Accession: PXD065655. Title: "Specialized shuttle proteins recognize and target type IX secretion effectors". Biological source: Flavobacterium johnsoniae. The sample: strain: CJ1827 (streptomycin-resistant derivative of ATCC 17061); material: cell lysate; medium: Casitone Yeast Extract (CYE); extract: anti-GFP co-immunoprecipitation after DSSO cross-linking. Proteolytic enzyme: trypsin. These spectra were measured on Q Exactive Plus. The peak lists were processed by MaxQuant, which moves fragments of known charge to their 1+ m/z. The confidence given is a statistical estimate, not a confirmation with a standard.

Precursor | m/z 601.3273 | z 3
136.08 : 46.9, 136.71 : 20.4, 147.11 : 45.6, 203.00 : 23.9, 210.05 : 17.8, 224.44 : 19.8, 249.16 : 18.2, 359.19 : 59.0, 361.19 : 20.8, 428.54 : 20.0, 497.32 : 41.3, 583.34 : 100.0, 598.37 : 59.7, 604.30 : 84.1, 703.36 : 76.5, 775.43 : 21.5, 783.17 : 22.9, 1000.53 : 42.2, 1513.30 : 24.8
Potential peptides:
- RGLGITVSSEVVTGSPDK (confidence 90%)
Modifications: none
Molecular formula: C76H132N22O28
Monoisotopic mass: 1800.9581 Da
Mass error: +1.1 ppm
Intensity explained: 53%
Taxon: Flavobacterium johnsoniae
Stretches of unproven order: R1-I5, V7-E10, T13-S15, P16-D17
Identified fragments: 147.11 (y1); 359.19 (y3); 497.32 (b5); 598.37 (b6); 604.30 (y6); 703.36 (y7); 1000.53 (b10)